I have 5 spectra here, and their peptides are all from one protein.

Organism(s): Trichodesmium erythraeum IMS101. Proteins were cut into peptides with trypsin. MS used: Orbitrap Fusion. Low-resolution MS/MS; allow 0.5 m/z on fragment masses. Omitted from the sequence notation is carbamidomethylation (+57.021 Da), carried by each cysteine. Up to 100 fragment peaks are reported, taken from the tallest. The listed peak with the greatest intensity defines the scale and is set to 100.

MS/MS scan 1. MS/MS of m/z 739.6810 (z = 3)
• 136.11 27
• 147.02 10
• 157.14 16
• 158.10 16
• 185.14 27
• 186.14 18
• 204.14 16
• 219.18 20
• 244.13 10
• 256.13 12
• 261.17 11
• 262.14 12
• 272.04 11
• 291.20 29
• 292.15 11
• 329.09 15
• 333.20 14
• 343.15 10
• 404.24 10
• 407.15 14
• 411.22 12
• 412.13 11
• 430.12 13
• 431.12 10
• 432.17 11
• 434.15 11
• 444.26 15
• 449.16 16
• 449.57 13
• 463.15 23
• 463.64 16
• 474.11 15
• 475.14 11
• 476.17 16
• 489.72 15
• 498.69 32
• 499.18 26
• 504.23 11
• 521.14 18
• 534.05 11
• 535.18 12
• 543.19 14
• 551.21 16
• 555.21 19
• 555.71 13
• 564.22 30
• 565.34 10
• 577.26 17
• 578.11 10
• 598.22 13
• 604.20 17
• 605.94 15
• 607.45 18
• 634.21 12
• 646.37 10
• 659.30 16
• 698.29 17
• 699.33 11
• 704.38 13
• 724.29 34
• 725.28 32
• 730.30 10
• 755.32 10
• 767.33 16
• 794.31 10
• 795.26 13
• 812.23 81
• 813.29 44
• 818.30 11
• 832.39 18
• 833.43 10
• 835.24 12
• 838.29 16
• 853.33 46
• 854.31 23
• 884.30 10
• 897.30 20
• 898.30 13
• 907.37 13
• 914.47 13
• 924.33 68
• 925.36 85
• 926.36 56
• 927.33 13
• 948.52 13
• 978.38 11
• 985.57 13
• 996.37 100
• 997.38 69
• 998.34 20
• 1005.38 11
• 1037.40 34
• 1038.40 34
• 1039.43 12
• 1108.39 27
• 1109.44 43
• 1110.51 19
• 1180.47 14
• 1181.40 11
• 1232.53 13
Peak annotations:
| m/z | ion |
|---|---|
| 147.02 | y1 |
| 204.14 | y2 |
| 291.20 | y3 |
| 404.24 | y4 |
| 463.15 | b10++ or y8++ |
| 498.69 | b11++ |
| 551.21 | b6-H2O |
| 564.22 | y5 |
| 565.34 | y5 isotope |
| 698.29 | b7 |
| 724.29 | y6 |
| 755.32 | b8 |
| 812.23 | b9 |
| 813.29 | b9 isotope |
| 853.33 | y7 |
| 854.31 | y7 isotope |
| 897.30 | a10 |
| 907.37 | b18++ or b10-H2O |
| 924.33 | y8 |
| 925.36 | b10 |
| 926.36 | b10 isotope |
| 978.38 | b11-H2O |
| 996.37 | b11 |
| 997.38 | b11 isotope |
| 1037.40 | y9 |
| 1108.39 | y10 |
| 1109.44 | b12 |
| 1110.51 | b12 isotope |
| 1180.47 | b13 |
| 1181.40 | b13 isotope |
Candidate: SAHDSAEGGLAIALAECCISGK - 99%

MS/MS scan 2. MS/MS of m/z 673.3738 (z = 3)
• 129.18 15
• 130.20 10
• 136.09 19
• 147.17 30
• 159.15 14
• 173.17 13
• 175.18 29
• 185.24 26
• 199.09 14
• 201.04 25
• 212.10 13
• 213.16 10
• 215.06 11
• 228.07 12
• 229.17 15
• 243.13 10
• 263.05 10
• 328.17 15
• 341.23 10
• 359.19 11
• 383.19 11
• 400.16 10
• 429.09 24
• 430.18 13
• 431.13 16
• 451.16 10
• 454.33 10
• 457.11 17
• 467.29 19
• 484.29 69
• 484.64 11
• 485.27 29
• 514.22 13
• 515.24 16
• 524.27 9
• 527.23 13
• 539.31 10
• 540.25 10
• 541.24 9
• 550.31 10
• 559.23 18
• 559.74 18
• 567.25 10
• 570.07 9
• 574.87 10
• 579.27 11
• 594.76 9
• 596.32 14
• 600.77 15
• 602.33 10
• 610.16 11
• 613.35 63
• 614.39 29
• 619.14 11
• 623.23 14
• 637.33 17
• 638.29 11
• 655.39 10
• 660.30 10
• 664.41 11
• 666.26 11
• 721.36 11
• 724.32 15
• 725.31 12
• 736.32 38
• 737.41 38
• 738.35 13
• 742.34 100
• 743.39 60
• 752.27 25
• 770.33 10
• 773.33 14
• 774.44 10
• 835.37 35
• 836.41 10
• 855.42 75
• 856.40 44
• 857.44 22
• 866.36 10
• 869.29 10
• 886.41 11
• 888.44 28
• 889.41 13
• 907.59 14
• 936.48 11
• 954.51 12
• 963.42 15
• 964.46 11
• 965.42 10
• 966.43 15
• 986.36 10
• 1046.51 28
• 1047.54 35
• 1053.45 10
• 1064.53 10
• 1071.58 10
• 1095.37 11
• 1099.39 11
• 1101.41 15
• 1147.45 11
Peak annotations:
| m/z | ion |
|---|---|
| 175.18 | y1 |
| 429.09 | b3 |
| 484.29 | y4 |
| 596.32 | y5-NH3 |
| 613.35 | y5 |
| 614.39 | y5 isotope |
| 637.33 | b5 |
| 724.32 | y6-H2O |
| 736.32 | b6 |
| 742.34 | y6 |
| 743.39 | y6 isotope |
| 835.37 | b7 |
| 836.41 | b7 isotope |
| 855.42 | y7 |
| 856.40 | y7 isotope |
| 888.44 | b8-H2O |
| 889.41 | b8-H2O isotope |
| 936.48 | y8-H2O |
| 954.51 | y8 |
| 963.42 | b9 |
| 964.46 | b9 isotope |
| 1046.51 | b10-H2O |
| 1064.53 | b10 |
Candidate: WELHAVVAGTVIEEPIVR - 99%

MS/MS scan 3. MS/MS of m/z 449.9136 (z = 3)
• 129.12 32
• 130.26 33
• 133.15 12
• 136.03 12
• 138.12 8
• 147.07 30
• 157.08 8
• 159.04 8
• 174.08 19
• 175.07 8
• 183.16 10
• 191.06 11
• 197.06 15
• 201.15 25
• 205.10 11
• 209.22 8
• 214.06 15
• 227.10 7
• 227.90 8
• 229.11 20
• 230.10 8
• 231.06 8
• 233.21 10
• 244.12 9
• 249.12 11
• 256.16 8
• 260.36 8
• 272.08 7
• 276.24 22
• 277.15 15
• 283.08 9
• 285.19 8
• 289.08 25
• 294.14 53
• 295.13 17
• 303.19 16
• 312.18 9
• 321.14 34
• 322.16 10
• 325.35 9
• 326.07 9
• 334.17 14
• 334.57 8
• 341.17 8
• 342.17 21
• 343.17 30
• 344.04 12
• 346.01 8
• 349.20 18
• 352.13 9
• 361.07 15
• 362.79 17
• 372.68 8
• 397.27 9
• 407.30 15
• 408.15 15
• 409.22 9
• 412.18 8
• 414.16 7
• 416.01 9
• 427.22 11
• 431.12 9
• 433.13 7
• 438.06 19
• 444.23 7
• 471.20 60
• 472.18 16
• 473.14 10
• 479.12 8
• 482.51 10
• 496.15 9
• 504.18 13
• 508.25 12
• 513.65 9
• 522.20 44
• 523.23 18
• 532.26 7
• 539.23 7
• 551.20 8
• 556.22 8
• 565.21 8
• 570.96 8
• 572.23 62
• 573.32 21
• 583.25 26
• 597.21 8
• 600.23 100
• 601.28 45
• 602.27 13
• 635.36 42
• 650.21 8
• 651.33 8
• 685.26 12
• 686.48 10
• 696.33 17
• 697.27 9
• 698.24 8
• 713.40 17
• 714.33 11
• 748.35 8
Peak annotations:
| m/z | ion |
|---|---|
| 129.12 | y1-H2O |
| 147.07 | y1 |
| 197.06 | b2-NH3 |
| 214.06 | b2 |
| 294.14 | y2 |
| 326.07 | b3-NH3 |
| 343.17 | b3 |
| 407.30 | y3 |
| 471.20 | b4 or b8++ |
| 522.20 | y4 |
| 523.23 | y4 isotope |
| 600.23 | b5 |
| 635.36 | y5 |
| 713.40 | b6 |
| 748.35 | y6 |
Candidate: GREQELIDIFK - 99%

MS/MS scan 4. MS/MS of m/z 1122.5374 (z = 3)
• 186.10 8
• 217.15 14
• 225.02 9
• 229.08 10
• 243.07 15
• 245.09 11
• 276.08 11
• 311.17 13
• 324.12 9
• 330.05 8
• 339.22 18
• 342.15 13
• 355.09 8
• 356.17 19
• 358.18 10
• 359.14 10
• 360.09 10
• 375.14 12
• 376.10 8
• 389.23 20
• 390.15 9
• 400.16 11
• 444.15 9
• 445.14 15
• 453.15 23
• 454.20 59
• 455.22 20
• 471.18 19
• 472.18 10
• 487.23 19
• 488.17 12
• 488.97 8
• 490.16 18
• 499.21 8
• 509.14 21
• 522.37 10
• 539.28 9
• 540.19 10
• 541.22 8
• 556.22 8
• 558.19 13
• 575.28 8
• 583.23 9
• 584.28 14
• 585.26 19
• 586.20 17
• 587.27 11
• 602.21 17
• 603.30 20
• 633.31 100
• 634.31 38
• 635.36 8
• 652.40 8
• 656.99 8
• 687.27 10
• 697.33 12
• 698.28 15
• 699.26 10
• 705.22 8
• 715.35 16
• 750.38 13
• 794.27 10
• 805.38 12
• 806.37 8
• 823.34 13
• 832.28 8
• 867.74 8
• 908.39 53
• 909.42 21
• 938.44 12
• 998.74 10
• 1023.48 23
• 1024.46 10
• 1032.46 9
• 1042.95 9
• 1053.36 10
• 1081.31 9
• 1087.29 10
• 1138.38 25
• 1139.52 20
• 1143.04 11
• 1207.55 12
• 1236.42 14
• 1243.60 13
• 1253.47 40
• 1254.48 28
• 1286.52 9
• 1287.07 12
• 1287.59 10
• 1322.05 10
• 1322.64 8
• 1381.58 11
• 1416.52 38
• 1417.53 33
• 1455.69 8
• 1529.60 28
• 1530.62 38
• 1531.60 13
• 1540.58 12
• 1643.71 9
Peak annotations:
| m/z | ion |
|---|---|
| 276.08 | y2 or a3 |
| 389.23 | y3 |
| 400.16 | b5-H2O |
| 471.18 | b6-H2O |
| 558.19 | b7-H2O |
| 633.31 | y5 |
| 634.31 | y5 isotope |
| 705.22 | b8-H2O |
| 794.27 | b9 |
| 805.38 | y7 |
| 806.37 | y7 isotope |
| 1032.46 | y9 |
| 1042.95 | y19++ |
| 1081.31 | b12 |
| 1143.04 | y21++ |
| 1207.55 | y22++ |
| 1243.60 | y23++ |
| 1253.47 | a14 |
| 1286.52 | y24++ |
| 1322.05 | y25++ |
| 1455.69 | y13 |
Candidate: DGMGGASFASAELSAQSIDDRPAVQVGDPFLEK - 99%

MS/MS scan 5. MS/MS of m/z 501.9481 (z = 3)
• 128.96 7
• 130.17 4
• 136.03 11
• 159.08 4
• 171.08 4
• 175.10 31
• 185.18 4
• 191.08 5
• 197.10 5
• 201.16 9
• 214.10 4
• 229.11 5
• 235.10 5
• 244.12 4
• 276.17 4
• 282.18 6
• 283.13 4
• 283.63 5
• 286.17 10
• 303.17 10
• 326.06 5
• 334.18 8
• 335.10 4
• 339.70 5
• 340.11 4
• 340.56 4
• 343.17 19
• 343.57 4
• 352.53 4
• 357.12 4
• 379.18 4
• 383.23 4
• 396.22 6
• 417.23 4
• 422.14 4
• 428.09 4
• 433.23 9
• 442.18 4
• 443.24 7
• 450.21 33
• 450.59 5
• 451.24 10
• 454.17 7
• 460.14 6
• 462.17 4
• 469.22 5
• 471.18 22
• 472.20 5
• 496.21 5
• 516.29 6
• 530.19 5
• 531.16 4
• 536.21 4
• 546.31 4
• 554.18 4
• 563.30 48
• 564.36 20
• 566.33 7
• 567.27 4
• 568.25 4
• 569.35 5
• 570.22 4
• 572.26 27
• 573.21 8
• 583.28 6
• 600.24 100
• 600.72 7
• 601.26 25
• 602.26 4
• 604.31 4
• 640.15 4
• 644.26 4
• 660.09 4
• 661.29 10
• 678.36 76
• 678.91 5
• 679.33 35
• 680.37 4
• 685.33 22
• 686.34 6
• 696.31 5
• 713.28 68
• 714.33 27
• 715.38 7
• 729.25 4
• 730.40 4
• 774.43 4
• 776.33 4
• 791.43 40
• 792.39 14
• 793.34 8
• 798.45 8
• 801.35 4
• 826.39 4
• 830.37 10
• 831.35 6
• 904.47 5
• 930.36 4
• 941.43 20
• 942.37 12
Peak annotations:
| m/z | ion |
|---|---|
| 175.10 | y1 |
| 197.10 | b2-NH3 |
| 214.10 | b2 |
| 286.17 | y2-NH3 |
| 303.17 | y2 |
| 343.17 | b3 |
| 396.22 | y6++ |
| 433.23 | y3-NH3 |
| 450.21 | y3 |
| 454.17 | b4-NH3 |
| 471.18 | b4 or b8++ |
| 563.30 | y4 |
| 564.36 | y4 isotope |
| 572.26 | a5 or y9-H2O++ |
| 600.24 | b5 |
| 661.29 | y5-NH3 |
| 678.36 | y5 |
| 713.28 | b6 |
| 714.33 | b6 isotope |
| 791.43 | y6 |
| 792.39 | y6 isotope |
| 826.39 | b7 |
| 904.47 | y7 |
| 941.43 | b8 |
| 942.37 | b8 isotope |
Candidate: GREQELIDIFKR - 99%

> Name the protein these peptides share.
Phosphoribosylformylglycinamidine synthase subunit PurL (purL, Q111N1).

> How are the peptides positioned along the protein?
DGMGGASFASAELSAQSIDDRPAVQVGDPFLEK (214-246), GREQELIDIFK (322-332), GREQELIDIFKR (322-333), WELHAVVAGTVIEEPIVR (334-351), SAHDSAEGGLAIALAECCISGK (656-677).

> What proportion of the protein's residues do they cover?
11% coverage, from 85 of 775 residues.